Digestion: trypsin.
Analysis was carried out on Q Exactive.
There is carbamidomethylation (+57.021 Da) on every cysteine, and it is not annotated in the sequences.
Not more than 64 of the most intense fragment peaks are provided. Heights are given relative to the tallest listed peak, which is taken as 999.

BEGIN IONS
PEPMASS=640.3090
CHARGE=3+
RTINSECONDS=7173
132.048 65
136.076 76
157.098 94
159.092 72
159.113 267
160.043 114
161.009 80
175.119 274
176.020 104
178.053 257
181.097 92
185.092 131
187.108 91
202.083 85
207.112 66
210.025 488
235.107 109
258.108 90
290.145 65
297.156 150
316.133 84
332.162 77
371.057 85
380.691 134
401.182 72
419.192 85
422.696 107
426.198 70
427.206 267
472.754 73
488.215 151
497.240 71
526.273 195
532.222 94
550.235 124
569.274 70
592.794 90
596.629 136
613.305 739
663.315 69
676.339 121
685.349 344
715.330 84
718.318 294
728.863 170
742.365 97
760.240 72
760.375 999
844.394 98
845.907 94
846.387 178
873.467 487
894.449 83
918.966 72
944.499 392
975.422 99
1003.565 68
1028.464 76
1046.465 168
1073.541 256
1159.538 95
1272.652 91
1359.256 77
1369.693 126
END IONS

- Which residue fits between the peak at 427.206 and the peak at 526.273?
  Measured gap 99.067 versus residue mass 99.068: a match to valine (V).

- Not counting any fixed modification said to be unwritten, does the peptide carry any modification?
  No, none.

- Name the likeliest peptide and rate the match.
  * MPSFSPAQEALFSVHDR, confident

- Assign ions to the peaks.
  157.098 -> internal PS-CO; 159.113 -> internal SV-CO; 175.119 -> y1+; 185.092 -> internal PS; 187.108 -> internal SV; 207.112 -> internal SF-CO; 235.107 -> internal SF; 258.108 -> internal QE; 290.145 -> y2+; 297.156 -> internal PAQ; 316.133 -> b3+; 332.162 -> internal PSF; 380.691 -> y6++; 419.192 -> internal PSFS; 426.198 -> internal PAQE; 427.206 -> y3+; 472.754 -> y8++; 497.240 -> internal PAQEA; 526.273 -> y4+; 532.222 -> b5-H2O+; 550.235 -> b5+; 592.794 -> y10-NH3++; 596.629 -> y16+++; 613.305 -> y5+; 676.339 -> y12-H2O++; 685.349 -> y12++; 718.318 -> b7+; 728.863 -> y13++; 742.365 -> y6-H2O+; 760.375 -> y6+; 845.907 -> y15++; 846.387 -> b8+; 873.467 -> y7+; 894.449 -> y16++; 944.499 -> y8+; 975.422 -> b9+; 1028.464 -> b10-H2O+; 1046.465 -> b10+; 1073.541 -> y9+; 1159.538 -> b11+; 1272.652 -> y11+; 1369.693 -> y12+